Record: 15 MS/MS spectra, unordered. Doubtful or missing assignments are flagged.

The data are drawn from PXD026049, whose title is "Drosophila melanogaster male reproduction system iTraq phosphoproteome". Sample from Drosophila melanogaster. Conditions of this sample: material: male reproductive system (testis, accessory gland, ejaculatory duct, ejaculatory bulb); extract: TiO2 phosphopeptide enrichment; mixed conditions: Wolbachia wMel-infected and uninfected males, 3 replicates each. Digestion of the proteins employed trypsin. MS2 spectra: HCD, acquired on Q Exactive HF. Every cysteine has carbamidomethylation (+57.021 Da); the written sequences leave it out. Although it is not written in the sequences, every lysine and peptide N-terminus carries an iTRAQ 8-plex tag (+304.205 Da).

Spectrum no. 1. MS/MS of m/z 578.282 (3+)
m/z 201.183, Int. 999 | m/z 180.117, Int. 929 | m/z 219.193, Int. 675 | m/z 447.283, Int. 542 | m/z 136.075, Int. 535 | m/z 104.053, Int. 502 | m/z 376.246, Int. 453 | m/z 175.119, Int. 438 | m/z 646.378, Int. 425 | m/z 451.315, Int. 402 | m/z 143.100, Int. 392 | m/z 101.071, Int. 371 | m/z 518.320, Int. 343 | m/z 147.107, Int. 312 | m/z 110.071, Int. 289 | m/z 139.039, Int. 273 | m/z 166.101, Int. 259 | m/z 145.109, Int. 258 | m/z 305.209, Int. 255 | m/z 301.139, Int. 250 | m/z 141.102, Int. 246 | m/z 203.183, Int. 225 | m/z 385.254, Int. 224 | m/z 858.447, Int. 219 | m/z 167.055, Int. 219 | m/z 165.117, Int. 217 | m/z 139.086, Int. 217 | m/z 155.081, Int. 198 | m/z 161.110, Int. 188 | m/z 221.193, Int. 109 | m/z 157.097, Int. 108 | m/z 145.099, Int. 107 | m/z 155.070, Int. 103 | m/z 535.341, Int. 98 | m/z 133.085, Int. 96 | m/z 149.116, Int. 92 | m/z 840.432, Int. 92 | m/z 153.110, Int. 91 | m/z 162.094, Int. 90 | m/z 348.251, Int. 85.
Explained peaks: 101.071 is imm(Q), 104.053 is imm(M), 136.075 is imm(Y), 175.119 is y1, 305.209 is whole tag, 348.251 is a1, 376.246 is b1, 385.254 is y3, 447.283 is b2, 518.320 is b3, 646.378 is b4, 858.447 is y8-H3PO4
Possible identities: {"AAAQMPGYSS[Phospho]PIR": "70%", "AAAQMPGYS[Phospho]SPIR": "25%"}
These differ only in where the modification sits.

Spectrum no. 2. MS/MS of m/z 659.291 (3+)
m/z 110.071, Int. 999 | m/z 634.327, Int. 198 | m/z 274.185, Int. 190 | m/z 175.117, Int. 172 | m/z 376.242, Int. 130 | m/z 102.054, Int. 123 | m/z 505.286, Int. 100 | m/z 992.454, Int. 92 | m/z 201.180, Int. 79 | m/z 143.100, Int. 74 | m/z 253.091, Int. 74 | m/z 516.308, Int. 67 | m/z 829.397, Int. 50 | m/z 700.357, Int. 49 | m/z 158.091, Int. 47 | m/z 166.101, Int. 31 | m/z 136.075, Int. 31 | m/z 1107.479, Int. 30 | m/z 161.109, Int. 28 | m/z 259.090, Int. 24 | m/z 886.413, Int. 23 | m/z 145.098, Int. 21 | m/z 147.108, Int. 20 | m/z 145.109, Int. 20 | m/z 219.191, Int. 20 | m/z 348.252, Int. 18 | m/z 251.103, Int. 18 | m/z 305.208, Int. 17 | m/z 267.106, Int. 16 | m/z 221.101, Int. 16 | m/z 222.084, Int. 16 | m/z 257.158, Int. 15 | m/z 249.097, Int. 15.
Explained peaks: 102.054 is imm(E), 110.071 is imm(H), 136.075 is imm(Y), 158.091 is y1-NH3, 175.117 is y1, 249.097 is internal EH-H2O, 253.091 is internal HD, 257.158 is y2-NH3, 259.090 is internal EE, 267.106 is internal EH, 274.185 is y2, 305.208 is whole tag, 348.252 is a1, 376.242 is b1, 505.286 is b2, 516.308 is y4, 634.327 is b3, 700.357 is y6-H3PO4, 829.397 is y7-H3PO4, 886.413 is b5, 992.454 is y8-H3PO4, 1107.479 is y9-H3PO4
Possible identities: {"AEEHDYES[Phospho]DLEVR": "99%"}
Calculated mass: 1974.8515 Da

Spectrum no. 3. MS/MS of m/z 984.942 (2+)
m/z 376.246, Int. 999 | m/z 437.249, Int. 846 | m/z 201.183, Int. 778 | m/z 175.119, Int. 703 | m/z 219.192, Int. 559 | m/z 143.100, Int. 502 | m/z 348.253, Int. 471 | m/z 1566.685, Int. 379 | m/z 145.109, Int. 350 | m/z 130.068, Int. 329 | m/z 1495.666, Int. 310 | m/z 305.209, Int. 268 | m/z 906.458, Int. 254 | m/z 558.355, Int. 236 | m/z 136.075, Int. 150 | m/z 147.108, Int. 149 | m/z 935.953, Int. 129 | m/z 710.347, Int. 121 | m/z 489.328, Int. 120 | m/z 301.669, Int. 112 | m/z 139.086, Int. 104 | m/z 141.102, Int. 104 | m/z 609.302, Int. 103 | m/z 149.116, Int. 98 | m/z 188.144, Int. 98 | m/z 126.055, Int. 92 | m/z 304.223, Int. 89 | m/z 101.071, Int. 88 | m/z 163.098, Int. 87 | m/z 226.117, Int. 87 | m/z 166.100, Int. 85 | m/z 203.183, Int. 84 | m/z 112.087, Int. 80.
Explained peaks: 112.087 is imm(R-NH3), 136.075 is imm(Y), 175.119 is y1, 305.209 is whole tag, 348.253 is a1, 376.246 is b1, 437.249 is y3, 489.328 is b2, 558.355 is b3-H3PO4, 609.302 is y5, 710.347 is y6, 906.458 is y8, 935.953 is prec-H3PO4^2, 1495.666 is y13-H3PO4
Possible identities: {"ALS[Phospho]SCCPVTGDVYR": "80%", "ALSS[Phospho]CCPVTGDVYR": "20%"}
These differ only in where the modification sits.

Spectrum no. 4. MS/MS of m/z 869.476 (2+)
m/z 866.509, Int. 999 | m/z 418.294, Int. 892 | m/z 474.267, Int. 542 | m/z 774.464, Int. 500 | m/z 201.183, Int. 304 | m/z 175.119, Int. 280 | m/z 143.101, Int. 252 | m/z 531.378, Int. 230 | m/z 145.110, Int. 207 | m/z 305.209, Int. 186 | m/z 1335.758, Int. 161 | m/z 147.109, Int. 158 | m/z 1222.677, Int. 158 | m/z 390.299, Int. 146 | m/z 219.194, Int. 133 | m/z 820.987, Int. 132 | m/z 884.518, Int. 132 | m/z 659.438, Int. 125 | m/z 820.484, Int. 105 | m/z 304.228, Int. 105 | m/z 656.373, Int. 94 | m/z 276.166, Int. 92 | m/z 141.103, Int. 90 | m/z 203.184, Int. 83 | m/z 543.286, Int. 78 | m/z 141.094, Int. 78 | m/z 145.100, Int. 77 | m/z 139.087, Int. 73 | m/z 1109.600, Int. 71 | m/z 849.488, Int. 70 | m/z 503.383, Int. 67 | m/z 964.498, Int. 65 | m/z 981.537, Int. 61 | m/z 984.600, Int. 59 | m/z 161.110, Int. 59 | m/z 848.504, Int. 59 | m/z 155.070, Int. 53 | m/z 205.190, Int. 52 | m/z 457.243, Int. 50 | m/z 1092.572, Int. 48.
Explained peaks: 175.119 is y1, 276.166 is y2, 390.299 is a1, 418.294 is b1, 457.243 is y4-NH3, 474.267 is y4, 503.383 is a2, 531.378 is b2, 543.286 is y5-H3PO4, 656.373 is y6-H3PO4, 659.438 is b3, 774.464 is b4, 820.484 is prec-H3PO4^2, 820.987 is prec-H3PO4^2 isotope, 866.509 is y8-H3PO4, 981.537 is y9-H3PO4, 984.600 is b6, 1109.600 is y10-H3PO4, 1222.677 is y11-H3PO4
Possible identities: {"LLQDPLLS[Phospho]PTTR": "99%"}
Calculated mass: 1736.9381 Da
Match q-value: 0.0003

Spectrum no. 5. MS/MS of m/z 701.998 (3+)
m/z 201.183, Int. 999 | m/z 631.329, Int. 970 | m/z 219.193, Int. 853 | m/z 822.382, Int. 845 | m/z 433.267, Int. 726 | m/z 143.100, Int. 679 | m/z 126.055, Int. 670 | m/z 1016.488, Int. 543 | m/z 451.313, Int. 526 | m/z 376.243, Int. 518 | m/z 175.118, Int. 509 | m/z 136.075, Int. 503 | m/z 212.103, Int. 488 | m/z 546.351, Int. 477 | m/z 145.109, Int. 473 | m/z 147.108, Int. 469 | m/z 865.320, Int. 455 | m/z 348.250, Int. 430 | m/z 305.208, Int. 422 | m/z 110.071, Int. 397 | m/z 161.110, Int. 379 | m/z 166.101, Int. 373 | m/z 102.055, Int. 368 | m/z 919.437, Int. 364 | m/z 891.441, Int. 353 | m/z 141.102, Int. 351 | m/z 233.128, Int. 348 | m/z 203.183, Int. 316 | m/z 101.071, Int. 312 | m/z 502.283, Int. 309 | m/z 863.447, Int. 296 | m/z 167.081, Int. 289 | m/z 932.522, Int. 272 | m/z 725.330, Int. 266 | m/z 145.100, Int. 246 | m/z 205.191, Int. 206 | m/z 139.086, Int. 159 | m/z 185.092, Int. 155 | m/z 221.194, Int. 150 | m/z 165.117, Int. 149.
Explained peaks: 102.055 is imm(E), 136.075 is imm(Y), 175.118 is y1, 305.208 is whole tag, 348.250 is a1, 376.243 is b1, 433.267 is b2, 502.283 is b3-H3PO4, 631.329 is b4-H3PO4, 725.330 is y5, 822.382 is y6, 891.441 is b6-H3PO4, 919.437 is y7, 1016.488 is y8
Possible identities: {"AGS[Phospho]EPYVPPPSYWNR": "99%"}
Calculated mass: 2102.9770 Da
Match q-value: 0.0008

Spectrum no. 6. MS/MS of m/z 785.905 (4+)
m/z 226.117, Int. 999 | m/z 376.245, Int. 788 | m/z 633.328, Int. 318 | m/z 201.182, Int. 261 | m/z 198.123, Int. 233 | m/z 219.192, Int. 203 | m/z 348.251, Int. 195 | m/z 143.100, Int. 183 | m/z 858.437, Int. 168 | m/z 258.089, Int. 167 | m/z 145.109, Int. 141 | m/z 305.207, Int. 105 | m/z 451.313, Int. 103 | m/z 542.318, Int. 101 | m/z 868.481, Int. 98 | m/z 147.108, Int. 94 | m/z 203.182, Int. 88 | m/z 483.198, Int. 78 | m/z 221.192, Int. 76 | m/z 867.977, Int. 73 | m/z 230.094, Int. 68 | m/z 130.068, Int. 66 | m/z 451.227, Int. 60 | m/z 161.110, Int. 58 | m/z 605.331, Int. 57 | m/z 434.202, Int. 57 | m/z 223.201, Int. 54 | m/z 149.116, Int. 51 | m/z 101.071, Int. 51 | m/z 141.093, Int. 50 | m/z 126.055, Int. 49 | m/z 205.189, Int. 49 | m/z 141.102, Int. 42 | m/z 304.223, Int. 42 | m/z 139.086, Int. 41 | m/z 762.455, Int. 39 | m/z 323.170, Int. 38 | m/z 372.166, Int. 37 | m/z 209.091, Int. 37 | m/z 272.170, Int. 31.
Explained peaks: 101.071 is imm(Q), 323.170 is internal PQP, 348.251 is a1, 376.245 is b1, 451.227 is internal PQPQ, 451.313 is y1, 605.331 is a3, 633.328 is b3, 762.455 is y4-H3PO4, 858.437 is b5, 867.977 is y10-H3PO4^2, 868.481 is y10-H3PO4^2 isotope
Possible identities: {"APCPQPQPQPPGKCES[Phospho]LEK": "90%"}
Calculated mass: 3139.5964 Da
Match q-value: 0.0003

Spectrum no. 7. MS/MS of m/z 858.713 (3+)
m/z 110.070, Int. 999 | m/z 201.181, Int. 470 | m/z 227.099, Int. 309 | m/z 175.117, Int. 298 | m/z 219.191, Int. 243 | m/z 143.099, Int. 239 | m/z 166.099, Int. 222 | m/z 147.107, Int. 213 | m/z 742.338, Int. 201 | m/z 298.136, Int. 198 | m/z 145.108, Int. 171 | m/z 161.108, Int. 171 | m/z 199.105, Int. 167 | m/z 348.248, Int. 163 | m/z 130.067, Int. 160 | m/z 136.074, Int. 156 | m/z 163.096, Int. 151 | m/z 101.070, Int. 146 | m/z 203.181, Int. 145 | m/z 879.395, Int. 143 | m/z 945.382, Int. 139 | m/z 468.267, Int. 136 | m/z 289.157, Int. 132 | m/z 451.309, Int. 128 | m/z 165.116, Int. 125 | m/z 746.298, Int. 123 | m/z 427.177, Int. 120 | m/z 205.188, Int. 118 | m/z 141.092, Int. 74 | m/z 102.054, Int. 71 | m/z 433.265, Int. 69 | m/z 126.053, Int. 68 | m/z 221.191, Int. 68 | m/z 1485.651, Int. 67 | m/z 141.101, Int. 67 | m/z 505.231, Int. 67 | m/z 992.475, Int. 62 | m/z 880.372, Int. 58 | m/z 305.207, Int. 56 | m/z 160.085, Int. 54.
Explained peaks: 101.070 is imm(Q), 102.054 is imm(E), 110.070 is imm(H), 136.074 is imm(Y), 175.117 is y1, 289.157 is y2, 298.136 is internal PEA, 305.207 is whole tag, 427.177 is internal PEAE, 468.267 is b1, 505.231 is y4, 742.338 is b3, 746.298 is y7-H3PO4, 879.395 is b4, 945.382 is y9-H3PO4, 992.475 is b5
Possible identities: {"YCNHLPEAELAQGS[Phospho]DSENR": "85%"}
Calculated mass: 2573.1161 Da
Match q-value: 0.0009

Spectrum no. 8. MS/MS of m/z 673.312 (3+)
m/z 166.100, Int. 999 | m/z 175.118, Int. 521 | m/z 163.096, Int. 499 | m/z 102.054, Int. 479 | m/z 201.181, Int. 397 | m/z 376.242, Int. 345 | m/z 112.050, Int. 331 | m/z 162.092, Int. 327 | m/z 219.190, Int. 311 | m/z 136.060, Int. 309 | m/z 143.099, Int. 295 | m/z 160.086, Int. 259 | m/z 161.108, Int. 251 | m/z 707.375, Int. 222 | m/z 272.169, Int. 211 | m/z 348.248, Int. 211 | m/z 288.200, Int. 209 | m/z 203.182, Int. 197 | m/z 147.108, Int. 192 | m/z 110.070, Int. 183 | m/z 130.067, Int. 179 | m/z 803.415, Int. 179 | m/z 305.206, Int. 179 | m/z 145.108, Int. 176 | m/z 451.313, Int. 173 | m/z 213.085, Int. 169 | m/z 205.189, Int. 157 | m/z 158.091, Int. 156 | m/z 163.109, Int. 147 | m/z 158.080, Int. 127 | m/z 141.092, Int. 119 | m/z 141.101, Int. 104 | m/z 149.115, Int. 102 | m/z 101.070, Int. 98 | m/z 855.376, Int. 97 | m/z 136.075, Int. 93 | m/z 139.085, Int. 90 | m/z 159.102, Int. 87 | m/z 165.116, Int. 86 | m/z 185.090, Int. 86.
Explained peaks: 102.054 is imm(E), 158.091 is y1-NH3, 175.118 is y1, 288.200 is y2, 707.375 is b4, 803.415 is y7
Possible identities: {"ATTEPDS[Phospho]EGSIEELR": "65%", "ATT[Phospho]EPDSEGSIEELR": "10%", "AT[Phospho]TEPDSEGSIEELR": "5%"}
These differ only in where the modification sits.

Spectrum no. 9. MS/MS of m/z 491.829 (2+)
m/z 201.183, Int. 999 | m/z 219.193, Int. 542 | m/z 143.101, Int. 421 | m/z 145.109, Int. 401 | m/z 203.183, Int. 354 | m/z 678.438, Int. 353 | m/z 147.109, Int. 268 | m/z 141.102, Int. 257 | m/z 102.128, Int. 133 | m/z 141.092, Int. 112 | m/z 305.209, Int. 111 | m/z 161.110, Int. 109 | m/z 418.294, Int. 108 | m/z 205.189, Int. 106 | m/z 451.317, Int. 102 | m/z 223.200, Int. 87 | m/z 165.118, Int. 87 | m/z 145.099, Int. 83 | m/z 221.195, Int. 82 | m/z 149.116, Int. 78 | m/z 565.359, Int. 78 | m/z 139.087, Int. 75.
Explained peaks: none
Possible identities: no confident match

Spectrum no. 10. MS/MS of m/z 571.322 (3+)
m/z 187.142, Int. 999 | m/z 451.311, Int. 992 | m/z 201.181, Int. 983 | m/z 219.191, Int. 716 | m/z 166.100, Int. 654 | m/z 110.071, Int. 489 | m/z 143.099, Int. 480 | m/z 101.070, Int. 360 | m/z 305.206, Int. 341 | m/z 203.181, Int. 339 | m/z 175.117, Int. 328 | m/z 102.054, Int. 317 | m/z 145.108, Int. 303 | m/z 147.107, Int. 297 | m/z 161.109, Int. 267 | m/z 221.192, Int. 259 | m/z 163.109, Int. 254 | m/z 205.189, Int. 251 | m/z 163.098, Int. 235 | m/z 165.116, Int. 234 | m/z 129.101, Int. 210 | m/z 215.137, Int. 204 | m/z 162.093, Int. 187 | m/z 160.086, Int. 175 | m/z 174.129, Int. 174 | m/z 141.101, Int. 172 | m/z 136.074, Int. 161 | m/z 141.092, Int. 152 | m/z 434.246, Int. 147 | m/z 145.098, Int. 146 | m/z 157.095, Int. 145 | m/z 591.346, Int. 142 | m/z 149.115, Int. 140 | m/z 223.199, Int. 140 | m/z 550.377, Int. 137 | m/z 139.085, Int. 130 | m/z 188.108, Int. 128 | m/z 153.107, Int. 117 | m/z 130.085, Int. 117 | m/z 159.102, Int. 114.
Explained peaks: none
Possible identities: unidentified

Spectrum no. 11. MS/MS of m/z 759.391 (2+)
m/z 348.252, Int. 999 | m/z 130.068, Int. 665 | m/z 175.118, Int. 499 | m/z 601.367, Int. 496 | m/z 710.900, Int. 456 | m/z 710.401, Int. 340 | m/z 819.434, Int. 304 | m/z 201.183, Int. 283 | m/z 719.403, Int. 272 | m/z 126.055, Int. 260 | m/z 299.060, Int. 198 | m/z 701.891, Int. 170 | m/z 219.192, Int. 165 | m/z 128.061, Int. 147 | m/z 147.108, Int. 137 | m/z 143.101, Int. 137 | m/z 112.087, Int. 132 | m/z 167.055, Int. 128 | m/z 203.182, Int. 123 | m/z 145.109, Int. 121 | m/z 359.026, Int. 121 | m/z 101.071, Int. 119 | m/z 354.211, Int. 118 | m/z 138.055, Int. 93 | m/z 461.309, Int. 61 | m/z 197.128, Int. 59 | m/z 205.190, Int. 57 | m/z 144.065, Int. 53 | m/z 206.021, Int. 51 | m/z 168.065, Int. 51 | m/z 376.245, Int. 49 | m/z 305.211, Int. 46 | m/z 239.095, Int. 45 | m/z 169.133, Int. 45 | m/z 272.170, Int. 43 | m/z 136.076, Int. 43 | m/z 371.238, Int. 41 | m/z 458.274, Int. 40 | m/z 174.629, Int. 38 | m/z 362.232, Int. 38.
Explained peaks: 112.087 is imm(R-NH3), 136.076 is imm(Y), 175.118 is y1, 305.211 is whole tag, 354.211 is y3-NH3, 371.238 is y3, 458.274 is y4, 461.309 is b1, 601.367 is b3-H3PO4, 710.401 is prec-H3PO4^2, 710.900 is prec-H3PO4^2 isotope, 819.434 is y7
Possible identities: {"RGT[Phospho]PTYSPVR": "85%"}
Calculated mass: 1516.7706 Da
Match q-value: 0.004

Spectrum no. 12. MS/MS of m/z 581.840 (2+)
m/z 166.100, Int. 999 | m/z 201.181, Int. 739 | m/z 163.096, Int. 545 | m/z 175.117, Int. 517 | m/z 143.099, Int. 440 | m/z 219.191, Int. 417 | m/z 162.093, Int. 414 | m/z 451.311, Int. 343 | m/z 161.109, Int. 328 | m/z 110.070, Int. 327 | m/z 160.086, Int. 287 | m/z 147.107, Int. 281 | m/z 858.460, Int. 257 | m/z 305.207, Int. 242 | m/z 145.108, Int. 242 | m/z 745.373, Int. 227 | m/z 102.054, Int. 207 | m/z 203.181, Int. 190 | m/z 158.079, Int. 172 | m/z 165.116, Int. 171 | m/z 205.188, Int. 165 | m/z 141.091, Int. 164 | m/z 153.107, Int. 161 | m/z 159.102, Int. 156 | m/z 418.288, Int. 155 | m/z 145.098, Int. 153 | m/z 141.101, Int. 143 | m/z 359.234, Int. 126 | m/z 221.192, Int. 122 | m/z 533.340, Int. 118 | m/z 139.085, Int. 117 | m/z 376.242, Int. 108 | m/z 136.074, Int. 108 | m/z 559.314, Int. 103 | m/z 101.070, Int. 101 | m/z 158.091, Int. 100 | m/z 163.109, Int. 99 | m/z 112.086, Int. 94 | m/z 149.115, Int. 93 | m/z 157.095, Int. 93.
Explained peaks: 102.054 is imm(E), 112.086 is imm(R-NH3), 158.091 is y1-NH3, 175.117 is y1, 305.207 is whole tag, 359.234 is y3, 418.288 is b1, 559.314 is y5, 745.373 is y7
Possible identities: {"LGEAEIAR": "55%"}

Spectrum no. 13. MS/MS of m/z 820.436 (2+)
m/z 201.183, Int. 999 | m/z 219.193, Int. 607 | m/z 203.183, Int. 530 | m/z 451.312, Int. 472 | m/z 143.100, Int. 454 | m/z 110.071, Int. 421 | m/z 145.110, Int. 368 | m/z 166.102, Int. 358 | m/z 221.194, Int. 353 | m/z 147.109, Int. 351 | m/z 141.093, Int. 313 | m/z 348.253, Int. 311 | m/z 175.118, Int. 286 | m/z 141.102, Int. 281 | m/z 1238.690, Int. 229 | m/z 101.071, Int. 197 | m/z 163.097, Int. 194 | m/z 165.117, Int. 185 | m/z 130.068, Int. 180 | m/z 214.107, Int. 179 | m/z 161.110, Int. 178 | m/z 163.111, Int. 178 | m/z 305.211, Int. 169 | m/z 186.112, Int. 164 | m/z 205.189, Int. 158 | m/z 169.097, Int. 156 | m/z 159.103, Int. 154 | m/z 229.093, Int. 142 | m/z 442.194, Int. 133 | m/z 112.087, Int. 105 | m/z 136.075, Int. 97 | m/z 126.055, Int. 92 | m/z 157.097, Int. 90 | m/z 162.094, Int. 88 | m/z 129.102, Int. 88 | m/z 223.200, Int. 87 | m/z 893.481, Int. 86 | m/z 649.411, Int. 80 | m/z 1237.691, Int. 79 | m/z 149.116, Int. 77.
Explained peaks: none
Possible identities: not identified

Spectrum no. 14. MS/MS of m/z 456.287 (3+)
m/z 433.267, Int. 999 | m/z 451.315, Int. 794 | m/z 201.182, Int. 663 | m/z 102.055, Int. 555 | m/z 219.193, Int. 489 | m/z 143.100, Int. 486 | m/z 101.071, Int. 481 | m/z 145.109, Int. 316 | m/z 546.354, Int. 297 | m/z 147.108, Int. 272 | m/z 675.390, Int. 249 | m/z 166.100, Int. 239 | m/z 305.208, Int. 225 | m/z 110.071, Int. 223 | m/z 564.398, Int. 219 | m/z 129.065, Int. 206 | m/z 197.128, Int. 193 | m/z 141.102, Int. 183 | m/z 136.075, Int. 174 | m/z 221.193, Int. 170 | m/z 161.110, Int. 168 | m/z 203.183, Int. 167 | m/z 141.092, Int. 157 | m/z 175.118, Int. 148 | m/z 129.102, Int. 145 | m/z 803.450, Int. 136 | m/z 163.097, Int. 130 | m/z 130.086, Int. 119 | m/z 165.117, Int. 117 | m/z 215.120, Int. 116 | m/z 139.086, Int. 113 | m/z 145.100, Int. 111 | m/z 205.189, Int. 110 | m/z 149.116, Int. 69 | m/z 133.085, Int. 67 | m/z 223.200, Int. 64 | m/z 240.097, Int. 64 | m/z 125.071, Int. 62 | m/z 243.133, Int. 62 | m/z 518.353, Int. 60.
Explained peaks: 101.071 is imm(Q), 102.055 is imm(E), 305.208 is whole tag, 433.267 is b1, 451.315 is y1, 518.353 is a2, 546.354 is b2, 564.398 is y2, 675.390 is b3, 803.450 is b5
Possible identities: {"QLEGALK": "80%"}

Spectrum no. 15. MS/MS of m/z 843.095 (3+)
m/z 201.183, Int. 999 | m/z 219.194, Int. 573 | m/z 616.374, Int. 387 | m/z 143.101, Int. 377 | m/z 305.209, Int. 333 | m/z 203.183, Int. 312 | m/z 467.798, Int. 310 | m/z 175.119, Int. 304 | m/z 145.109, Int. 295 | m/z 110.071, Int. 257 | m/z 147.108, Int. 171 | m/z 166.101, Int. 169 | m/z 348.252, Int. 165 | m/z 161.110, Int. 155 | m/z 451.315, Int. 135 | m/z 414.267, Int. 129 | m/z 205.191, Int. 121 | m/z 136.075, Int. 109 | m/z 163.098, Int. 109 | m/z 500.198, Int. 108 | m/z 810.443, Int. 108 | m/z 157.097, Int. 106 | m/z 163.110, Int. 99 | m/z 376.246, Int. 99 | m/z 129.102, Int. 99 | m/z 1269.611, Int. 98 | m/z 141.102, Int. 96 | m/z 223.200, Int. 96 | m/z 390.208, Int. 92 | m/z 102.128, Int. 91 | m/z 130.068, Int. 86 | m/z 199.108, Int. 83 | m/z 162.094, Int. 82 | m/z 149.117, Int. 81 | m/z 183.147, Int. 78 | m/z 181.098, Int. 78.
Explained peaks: none
Possible identities: not identified